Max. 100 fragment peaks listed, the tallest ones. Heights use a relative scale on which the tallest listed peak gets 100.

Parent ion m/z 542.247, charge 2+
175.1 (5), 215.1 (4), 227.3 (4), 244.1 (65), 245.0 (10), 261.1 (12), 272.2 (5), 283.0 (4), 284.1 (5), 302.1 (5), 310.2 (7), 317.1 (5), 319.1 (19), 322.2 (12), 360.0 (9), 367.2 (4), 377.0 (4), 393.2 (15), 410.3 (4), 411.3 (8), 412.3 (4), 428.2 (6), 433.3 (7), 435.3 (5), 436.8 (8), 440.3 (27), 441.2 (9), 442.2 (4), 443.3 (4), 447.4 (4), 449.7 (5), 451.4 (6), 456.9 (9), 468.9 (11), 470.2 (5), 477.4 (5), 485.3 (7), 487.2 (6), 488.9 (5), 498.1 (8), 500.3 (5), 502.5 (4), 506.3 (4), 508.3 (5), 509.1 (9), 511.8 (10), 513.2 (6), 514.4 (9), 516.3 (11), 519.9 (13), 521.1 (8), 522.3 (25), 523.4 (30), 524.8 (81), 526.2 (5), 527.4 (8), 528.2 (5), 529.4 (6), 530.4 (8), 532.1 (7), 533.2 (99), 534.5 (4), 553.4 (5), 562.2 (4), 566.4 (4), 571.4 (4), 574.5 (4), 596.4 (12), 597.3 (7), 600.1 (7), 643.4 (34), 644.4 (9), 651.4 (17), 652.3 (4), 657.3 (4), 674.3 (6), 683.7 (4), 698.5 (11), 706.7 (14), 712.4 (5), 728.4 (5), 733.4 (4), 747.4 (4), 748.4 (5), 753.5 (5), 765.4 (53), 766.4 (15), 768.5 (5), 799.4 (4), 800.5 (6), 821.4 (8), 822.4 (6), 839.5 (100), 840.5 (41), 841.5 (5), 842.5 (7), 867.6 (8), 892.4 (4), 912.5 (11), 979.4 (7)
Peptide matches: {"NGFNEEAFR": "99%"}
Theoretical neutral mass: 1082.4781 Da; Bond coverage: 6 of 8; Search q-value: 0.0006; Neutral mass: 1082.479 Da
Interpreted peaks: 322.2 y2; 393.2 y3; 522.3 y4; 651.4 y5; 765.4 y6; 912.5 y7; 456.9 y7++; 319.1 b3; 433.3 b4; 562.2 b5; 747.4 y6-H2O; 748.4 y6-NH3; 302.1 b3-NH3; 674.3 b6-NH3; 892.4 b8-NH3; 533.2 p-H2O++; 652.3 y5 isotope; 766.4 y6 isotope

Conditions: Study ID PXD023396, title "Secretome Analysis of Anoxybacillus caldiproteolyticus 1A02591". This sample is of Thermaerobacillus caldiproteolyticus origin. Sample details: strain: 1A02591; material: culture supernatant (secretome); medium: casein medium (0.3% casein, 0.2% yeast extract, artificial seawater, pH 7.5); time: 12 h growth at 55°C; extract: TCA/acetone precipitated proteins, trypsin digest; genome: JAEILW000000000. The peptides come from proteins digested with trypsin. Acquisition details: instrument LTQ Orbitrap Elite, fragmentation CID. Low-resolution MS/MS; allow 0.5 m/z on fragment masses.